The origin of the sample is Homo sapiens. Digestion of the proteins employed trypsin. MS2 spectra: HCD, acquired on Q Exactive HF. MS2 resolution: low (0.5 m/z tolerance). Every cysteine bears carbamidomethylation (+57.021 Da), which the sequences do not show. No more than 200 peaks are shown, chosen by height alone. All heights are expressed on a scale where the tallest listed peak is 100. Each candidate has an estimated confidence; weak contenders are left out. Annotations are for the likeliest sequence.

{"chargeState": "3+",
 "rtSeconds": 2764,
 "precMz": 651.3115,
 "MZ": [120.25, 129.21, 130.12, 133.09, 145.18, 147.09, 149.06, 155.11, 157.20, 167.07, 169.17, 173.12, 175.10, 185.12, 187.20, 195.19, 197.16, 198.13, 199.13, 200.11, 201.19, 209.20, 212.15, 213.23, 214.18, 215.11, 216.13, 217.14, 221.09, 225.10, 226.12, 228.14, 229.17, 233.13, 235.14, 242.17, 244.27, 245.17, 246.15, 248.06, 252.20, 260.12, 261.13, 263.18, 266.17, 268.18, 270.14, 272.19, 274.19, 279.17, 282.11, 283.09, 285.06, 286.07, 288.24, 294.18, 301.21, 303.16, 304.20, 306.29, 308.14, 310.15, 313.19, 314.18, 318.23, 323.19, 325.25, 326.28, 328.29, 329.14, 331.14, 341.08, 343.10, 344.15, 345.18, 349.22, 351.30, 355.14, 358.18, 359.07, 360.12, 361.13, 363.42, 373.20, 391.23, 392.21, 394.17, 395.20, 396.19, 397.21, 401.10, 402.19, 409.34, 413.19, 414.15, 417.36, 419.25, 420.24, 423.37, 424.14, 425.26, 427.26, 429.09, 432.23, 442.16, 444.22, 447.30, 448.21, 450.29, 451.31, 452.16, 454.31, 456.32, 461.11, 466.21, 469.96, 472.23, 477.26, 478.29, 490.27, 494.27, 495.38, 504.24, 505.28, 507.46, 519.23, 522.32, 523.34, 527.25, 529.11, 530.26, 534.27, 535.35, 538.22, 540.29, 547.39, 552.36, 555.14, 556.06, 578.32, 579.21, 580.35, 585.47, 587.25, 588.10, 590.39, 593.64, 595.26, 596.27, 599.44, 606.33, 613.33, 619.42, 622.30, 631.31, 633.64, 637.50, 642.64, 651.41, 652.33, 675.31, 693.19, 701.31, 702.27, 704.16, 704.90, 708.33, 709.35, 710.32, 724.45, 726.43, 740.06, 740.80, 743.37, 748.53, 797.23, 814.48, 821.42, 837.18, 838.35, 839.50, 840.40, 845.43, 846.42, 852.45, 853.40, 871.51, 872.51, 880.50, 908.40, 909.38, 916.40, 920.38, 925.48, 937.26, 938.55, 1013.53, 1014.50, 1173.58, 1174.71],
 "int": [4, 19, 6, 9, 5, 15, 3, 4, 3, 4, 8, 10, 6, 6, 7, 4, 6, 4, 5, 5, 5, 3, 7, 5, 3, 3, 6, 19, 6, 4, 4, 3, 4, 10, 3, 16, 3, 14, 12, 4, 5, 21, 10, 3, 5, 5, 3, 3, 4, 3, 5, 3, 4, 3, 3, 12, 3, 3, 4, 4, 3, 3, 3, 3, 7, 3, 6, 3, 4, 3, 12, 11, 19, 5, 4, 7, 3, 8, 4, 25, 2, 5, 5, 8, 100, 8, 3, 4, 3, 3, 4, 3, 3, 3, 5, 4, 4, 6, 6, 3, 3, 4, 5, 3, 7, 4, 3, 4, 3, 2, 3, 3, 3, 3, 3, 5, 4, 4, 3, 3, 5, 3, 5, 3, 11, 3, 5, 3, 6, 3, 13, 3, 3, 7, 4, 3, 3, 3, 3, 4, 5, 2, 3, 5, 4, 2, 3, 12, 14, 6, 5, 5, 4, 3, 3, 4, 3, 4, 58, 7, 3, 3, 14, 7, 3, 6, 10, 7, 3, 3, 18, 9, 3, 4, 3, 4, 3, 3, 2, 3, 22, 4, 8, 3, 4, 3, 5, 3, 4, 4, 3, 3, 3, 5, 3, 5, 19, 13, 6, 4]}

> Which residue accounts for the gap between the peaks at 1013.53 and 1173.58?
The residue matching the gap of 160.05 is cysteine (C) with carbamidomethylation, residue mass 160.03.

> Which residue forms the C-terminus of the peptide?
Arginine, symbol R.

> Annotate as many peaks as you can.
173.12 a2 | 175.10 y1 | 201.19 b2 | 304.20 y2 | 343.10 b3-H2O | 361.13 b3 | 507.46 y9++ | 538.22 y4 | 595.26 y5 | 708.33 y6 | 740.06 y13++ | 845.43 y7 | 846.42 y7 13C | 1013.53 y9 | 1014.50 y9 13C | 1173.58 y10 | 1174.71 y10 13C

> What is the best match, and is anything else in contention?
LSCLASFCPAHLGPHER (confidence 99%)

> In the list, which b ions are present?
b2 and b3.

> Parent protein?
E3 ubiquitin-protein ligase TRIM47 (TRIM47, Q96LD4), residues 145 to 161.

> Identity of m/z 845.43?
m/z 845.43: y7, the last 7 residues (HLGPHER), charge 1+.